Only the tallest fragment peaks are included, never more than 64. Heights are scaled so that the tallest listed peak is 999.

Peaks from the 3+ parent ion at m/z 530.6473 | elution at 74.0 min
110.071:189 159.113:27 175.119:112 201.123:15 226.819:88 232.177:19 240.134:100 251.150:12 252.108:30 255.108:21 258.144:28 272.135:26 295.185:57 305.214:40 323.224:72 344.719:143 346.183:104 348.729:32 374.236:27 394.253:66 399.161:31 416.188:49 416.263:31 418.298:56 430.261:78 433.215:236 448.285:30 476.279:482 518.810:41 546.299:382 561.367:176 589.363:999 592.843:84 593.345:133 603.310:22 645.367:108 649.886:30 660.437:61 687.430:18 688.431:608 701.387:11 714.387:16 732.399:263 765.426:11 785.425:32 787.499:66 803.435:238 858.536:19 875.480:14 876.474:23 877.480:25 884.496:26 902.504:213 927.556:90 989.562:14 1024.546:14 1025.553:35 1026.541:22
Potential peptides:
1. [TMTpro]-GNLVVASVLSGNR (confident)
Formula: C62[13C]7H121N19[15N]2O21
Precursor mass error: -1.3 ppm
Share of listed intensity explained: 75%
Bonds covered: 10 of 12
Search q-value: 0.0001
Residues the ladder does not order: G1-N2, G11-N12
Fragment matches: y1 (175.119), internal LS (201.123), internal VAS-H2O (240.134), internal VAS (258.144), y2-NH3 (272.135), intact tag (305.214), y3 (346.183), y4-NH3 (416.188), y4 (433.215), a2 (448.285), b2 (476.279), y5 (546.299), a3 (561.367), b3 (589.363), y6 (645.367), a4 (660.437), b4 (688.431), y7-H2O (714.387), y7 (732.399), y8-H2O (785.425), b5 (787.499), y8 (803.435), b6 (858.536), y9-H2O (884.496), y9 (902.504), b7-H2O (927.556)

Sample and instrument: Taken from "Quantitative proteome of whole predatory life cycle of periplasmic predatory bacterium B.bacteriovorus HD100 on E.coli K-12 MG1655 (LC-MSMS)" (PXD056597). Species of origin: Bdellovibrio bacteriovorus HD100. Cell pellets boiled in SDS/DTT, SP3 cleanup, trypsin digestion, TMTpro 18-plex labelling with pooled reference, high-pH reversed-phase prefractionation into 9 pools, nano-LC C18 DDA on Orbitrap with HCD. The protein sample was treated with trypsin for digestion. Acquisition instrument: Orbitrap Fusion Lumos.